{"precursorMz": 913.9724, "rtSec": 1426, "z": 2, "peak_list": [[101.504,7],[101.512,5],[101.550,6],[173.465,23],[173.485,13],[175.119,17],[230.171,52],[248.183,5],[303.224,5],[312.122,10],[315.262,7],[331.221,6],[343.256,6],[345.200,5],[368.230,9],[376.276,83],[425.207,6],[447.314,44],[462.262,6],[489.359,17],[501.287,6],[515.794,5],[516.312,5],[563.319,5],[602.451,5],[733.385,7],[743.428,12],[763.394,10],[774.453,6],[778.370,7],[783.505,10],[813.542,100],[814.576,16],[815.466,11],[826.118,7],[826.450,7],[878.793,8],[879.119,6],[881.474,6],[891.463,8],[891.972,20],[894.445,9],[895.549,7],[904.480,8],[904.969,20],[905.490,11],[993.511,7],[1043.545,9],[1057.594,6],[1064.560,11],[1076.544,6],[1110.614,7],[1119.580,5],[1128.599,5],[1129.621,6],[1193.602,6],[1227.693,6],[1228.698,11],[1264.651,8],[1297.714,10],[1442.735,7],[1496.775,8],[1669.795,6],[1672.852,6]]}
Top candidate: [TMT6plex]-TMTAEMVTYNAPLR
ID confidence: high, 99%
Mods: a TMT 6/10/11-plex tag on the N-terminus
Formula: C76[13C]4H132N19[15N]O24S2
Precursor mass error: +1.8 ppm
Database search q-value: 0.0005
Neutral mass: 1825.930 Da
Residues whose order the peaks leave open: T8-L13
Fragment annotation: 175.119 is y1 | 230.171 is cleaved tag | 303.224 is a1 | 331.221 is b1 | 368.230 is y3-NH3 | 462.262 is b2 | 563.319 is b3 | 763.394 is b5 | 894.445 is b6 | 904.969 is precursor-H2O(2+) | 993.511 is b7 | 1064.560 is y9 | 1076.544 is b8-H2O | 1193.602 is y10 | 1264.651 is y11

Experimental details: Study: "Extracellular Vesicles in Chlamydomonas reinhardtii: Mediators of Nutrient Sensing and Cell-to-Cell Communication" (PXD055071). Biological source: Chlamydomonas reinhardtii. Sample details: material: extracellular vesicles from culture medium. The protease used was trypsin. Mass spectrometer Orbitrap Fusion, fragmentation HCD.